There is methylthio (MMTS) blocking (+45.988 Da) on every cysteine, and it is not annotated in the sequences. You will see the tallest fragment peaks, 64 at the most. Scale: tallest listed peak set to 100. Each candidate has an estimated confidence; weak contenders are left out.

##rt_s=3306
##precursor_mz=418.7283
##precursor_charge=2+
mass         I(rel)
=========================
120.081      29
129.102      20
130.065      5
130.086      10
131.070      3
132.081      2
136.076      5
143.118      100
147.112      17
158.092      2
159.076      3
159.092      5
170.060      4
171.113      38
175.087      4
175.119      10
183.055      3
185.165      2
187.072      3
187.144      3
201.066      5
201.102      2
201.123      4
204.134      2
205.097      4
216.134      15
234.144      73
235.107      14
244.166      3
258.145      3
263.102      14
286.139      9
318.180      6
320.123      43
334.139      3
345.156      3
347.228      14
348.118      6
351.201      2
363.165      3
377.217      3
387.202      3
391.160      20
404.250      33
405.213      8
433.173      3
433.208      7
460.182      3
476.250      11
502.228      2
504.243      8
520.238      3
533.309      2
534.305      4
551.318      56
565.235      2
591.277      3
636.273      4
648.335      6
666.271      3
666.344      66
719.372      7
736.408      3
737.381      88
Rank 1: VADFGLSK
Match probability: 50%
Lower-ranked matches: VADFGISK (prob. 50%)
The sequence fits with Ile and with Leu.
Fragment matches under the best match:
mz,ion
120.081,Imm-F
129.102,y1-H2O
130.086,y1-NH3
143.118,a2
147.112,y1
159.076,internal-AD-CO
171.113,b2
187.072,internal-AD
201.123,internal-LS
205.097,internal-FG
216.134,y2-H2O
234.144,y2
235.107,internal-DF-CO
258.145,a3
263.102,internal-DF
286.139,b3
318.180,internal-FGL
320.123,internal-DFG
334.139,internal-ADF
347.228,y3
391.160,internal-ADFG
404.250,y4
405.213,a4
433.208,b4
533.309,y5-H2O
551.318,y5
648.335,y6-H2O
666.344,y6
719.372,y7-H2O
737.381,y7

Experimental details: Derived from Marchantia polymorpha. Proteins were proteolysed with trypsin. MS2 spectra: HCD, acquired on Orbitrap Exploris 480.